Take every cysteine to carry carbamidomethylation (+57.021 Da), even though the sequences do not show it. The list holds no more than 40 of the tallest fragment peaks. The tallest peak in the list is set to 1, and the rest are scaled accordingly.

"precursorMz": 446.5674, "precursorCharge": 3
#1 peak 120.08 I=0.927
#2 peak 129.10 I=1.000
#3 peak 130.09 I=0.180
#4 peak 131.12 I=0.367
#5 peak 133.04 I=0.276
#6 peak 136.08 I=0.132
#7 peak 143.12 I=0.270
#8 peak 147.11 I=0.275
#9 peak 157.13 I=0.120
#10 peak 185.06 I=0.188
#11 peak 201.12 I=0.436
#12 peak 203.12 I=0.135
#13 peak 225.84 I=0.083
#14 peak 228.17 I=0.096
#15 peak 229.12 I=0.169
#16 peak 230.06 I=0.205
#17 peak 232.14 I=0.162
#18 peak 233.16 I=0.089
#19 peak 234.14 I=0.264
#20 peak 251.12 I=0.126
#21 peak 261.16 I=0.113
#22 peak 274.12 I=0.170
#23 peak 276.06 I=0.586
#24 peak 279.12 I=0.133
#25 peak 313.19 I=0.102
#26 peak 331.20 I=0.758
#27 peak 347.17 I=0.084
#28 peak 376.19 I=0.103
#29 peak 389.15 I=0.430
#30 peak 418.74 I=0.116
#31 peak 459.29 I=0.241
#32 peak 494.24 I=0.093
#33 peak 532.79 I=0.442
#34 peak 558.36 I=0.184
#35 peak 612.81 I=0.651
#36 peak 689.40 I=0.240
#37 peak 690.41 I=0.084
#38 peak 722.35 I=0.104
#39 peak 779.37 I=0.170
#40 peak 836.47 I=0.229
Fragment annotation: y(1) (147.11); y(2) (234.14); y(3) (331.20); y(4) (459.29); y(5) (558.36); y(6) (689.40); y(7) (836.47); y(7)++ (418.74); y(9)++ (532.79); y(10)++ (612.81); b(2) (274.12); b(3) (389.15); y(1)-H2O (129.10); y(1)-NH3 (130.09); y(3)-H2O (313.19); internal DL-CO (201.12); internal VK (228.17); internal DL (229.12); internal LF-CO (233.16); internal FM-CO (251.12); internal LF (261.16); internal CD (276.06); internal FM (279.12); internal DLF (376.19); immonium F (120.08); immonium C(cam) (133.04)
Top candidate: LCDLFMVKPSK (0.99)
Elemental formula: C60H100N14O16S2
Error: -5.9 ppm
Bonds covered: 10 of 10
Species: Homo sapiens

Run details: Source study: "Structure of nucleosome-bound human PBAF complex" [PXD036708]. Sample from Homo sapiens. The sample: strain: Expi293F; material: purified recombinant PBAF complex bound to acetylated nucleosome; treatment: DSS cross-linking with ADP-BeF3. Protease used: trypsin. Fragmentation by HCD; spectra measured on Q Exactive.